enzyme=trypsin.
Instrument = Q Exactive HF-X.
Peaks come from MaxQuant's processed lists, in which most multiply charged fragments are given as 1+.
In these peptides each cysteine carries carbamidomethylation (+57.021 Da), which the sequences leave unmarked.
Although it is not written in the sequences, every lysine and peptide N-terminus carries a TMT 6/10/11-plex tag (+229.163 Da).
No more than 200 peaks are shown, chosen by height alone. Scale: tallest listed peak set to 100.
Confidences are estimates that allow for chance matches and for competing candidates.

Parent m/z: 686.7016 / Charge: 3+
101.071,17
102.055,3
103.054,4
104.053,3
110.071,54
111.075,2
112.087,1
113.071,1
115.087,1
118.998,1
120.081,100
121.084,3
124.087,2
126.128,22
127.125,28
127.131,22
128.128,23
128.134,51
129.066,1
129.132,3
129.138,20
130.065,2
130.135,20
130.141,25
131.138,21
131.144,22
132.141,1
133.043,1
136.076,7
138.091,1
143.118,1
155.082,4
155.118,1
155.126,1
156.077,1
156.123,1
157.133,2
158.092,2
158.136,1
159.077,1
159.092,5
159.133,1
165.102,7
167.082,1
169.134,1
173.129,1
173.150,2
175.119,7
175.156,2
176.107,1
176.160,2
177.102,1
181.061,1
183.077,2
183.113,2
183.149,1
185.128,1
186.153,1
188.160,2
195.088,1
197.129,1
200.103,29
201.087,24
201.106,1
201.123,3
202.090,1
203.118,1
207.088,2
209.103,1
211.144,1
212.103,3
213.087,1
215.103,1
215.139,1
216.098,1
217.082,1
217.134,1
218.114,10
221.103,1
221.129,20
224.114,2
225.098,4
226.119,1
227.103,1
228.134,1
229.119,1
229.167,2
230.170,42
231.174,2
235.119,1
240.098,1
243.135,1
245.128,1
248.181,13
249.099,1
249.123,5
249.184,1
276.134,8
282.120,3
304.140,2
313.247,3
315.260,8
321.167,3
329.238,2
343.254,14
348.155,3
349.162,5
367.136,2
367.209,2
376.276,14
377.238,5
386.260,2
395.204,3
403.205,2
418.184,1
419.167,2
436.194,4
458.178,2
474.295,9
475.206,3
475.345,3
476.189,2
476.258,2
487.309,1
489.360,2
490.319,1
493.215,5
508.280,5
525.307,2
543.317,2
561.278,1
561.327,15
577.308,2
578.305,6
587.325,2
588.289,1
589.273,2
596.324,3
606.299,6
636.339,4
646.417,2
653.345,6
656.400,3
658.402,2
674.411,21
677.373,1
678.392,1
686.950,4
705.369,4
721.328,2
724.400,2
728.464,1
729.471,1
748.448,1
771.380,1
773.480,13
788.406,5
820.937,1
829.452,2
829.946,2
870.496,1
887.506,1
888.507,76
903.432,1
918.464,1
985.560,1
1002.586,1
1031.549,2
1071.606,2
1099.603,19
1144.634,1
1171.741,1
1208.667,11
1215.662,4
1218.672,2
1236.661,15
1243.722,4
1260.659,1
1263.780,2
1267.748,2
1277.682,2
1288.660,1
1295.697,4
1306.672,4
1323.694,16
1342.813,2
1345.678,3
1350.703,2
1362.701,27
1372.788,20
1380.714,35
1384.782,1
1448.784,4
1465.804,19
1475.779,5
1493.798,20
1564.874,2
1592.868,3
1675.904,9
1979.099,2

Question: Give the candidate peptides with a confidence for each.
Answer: IMSLVDPNHSGLVTFQA - 0.99

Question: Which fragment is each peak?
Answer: Imm-F at 120.081 | b6 at 888.507 | Imm-H at 110.071 | reporter at 128.134 | whole tag at 230.170 | b11 at 1380.714 | y2-18 at 200.103 | reporter at 127.125 | b11-18 at 1362.701 | reporter at 130.141 | y2-17 at 201.087 | reporter at 128.128 | reporter at 126.128 | reporter at 127.131 | reporter at 131.144 | reporter at 131.138 | b4 at 674.411 | reporter at 129.138 | reporter at 130.135 | internal TF-28 at 221.129 | b12 at 1493.798 | a12 at 1465.804 | b8 at 1099.603 | Imm-Q at 101.071 | b10 at 1323.694 | b9 at 1236.661 | b3 at 561.327 | b1 at 343.254 | b5 at 773.480 | a9 at 1208.667 | y2 at 218.114 | b14-18 at 1675.904 | b2 at 474.295 | a1 at 315.260 | internal FQ at 276.134 | internal PNHSGL at 606.299 | b10-18^2 at 653.345 | internal PNHSG at 493.215 | b12-18 at 1475.779 | internal TF at 249.123 | internal PNH at 349.162 | internal PNHS at 436.194 | a10 at 1295.697 | internal HS at 225.098 | b10-17 at 1306.672 | y3-17 at 348.155 | b4-18 at 656.400 | internal PN at 212.103 | Imm-F M+1 at 121.084 | reporter at 129.132 | b13 at 1592.868 | internal HSG at 282.120 | internal SL at 201.123 | Imm-M at 104.053 | internal HSGL at 395.204 | whole tag M+1 at 231.174 | internal SL-18 at 183.113 | a4 at 646.417 | b3-18 at 543.317 | Imm-H M+1 at 111.075 | a8 at 1071.606 | a13 at 1564.874 | internal HS-18 at 207.088 | internal VD at 215.103 | y2-18 M+1 at 201.106 | reporter M+1 at 132.141 | internal DP at 213.087 | b6-18 at 870.496 | internal SL-28 at 173.129 | b7 at 985.560 | y2-17 M+1 at 202.090